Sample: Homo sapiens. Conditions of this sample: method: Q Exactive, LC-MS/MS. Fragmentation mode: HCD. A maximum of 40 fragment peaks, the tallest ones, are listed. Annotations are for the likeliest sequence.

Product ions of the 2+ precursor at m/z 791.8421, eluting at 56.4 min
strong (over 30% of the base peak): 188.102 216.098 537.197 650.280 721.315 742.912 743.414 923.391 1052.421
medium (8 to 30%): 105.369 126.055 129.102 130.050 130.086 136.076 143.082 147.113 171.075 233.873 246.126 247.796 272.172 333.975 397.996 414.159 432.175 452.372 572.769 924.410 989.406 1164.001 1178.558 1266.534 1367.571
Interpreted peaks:
y(1)-18	129.102
y(1)-17	130.086
internal AA	143.082
y(1)	147.113
a(2)	188.102
b(2)	216.098
b(4)-18	414.159
b(4)	432.175
y(4)	537.197
y(5)	650.280
y(6)	721.315
y(8)	923.391
y(9)	1052.421
y(11)	1266.534
y(12)	1367.571
First choice: NTTDVEMAAIDC[Carbamidomethyl]DK (confidence 0.99)
Error: +2.9 ppm
Share of listed intensity explained: 55%
Bonds covered: 9 of 13
Protein match: Protein transport protein Sec24D (SEC24D, O94855)
Species: Homo sapiens